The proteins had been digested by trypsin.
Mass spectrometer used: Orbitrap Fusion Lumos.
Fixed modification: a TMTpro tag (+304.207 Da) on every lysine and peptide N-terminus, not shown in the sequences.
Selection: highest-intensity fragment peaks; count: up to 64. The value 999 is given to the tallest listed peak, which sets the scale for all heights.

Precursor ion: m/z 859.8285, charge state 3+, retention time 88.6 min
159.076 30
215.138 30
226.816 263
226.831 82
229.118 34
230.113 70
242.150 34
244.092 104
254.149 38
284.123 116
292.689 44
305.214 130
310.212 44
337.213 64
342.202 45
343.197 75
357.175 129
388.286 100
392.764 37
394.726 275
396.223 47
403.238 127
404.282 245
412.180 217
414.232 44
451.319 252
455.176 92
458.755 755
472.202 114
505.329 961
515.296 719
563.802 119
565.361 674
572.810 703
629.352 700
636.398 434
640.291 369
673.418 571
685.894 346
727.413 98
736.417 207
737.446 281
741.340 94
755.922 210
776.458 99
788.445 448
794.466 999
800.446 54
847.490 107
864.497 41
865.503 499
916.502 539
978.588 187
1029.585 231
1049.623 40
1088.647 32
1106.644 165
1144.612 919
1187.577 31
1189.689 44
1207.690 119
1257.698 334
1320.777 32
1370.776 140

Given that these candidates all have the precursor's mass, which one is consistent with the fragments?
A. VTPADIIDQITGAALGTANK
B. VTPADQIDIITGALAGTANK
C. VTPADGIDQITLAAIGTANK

VTPADQIDIITGALAGTANK, candidate B.

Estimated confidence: 99%
Peak labels: 159.076 TG internal; 215.138 IT internal; 229.118 ID internal; 230.113 TGA internal; 242.150 QI internal; 244.092 DQ internal; 284.123 PAD internal; 305.214 cleaved tag; 342.202 IDI internal; 343.197 ITGA internal; 357.175 DQI internal; 404.282 b1; 412.180 PADQ internal; 451.319 y1; 472.202 DQID internal; 505.329 b2; 565.361 y2; 636.398 y3; 640.291 PADQID internal; 673.418 b4; 737.446 y4; 776.458 y5-H2O; 788.445 b5; 794.466 y5; 847.490 y6-H2O; 865.503 y6; 916.502 b6; 978.588 y7; 1029.585 b7; 1049.623 y8; 1106.644 y9; 1144.612 b8; 1189.689 y10-H2O; 1207.690 y10; 1257.698 b9; 1320.777 y11; 1370.776 b10